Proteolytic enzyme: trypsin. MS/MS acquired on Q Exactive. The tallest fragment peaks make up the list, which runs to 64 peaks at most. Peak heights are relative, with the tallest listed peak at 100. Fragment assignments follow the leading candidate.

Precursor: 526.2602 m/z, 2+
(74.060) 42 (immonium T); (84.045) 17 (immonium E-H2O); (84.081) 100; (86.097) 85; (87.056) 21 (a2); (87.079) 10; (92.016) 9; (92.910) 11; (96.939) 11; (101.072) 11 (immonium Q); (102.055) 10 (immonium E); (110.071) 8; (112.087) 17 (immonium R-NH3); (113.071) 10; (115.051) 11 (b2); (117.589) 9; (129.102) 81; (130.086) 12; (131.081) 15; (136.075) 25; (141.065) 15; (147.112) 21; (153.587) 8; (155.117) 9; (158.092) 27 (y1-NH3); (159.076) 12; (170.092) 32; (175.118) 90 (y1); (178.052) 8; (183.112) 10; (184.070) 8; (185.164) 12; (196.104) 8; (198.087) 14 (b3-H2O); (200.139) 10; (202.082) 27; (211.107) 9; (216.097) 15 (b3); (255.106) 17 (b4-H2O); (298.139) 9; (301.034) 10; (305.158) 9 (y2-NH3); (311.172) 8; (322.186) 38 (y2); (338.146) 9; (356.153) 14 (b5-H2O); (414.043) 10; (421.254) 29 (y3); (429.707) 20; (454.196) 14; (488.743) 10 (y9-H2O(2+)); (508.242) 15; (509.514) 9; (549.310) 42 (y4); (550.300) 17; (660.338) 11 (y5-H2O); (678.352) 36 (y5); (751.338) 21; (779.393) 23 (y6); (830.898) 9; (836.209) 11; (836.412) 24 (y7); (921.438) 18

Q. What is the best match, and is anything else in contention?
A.
#1 GGTGTEQVFR (near certain, 99%)

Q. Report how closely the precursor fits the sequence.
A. Error -3.4 ppm vs. calculated m/z 526.2620.

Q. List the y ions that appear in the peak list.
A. y1, y2, y3, y4, y5, y6 and y7.

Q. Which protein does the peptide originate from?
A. Histidine kinase (NITMOv2_0461, A0A0K2G8H5), residues 415 to 424.

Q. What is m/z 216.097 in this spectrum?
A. Ion b3 is the peak at m/z 216.097: the first 3 residues (GGT), charge 1+.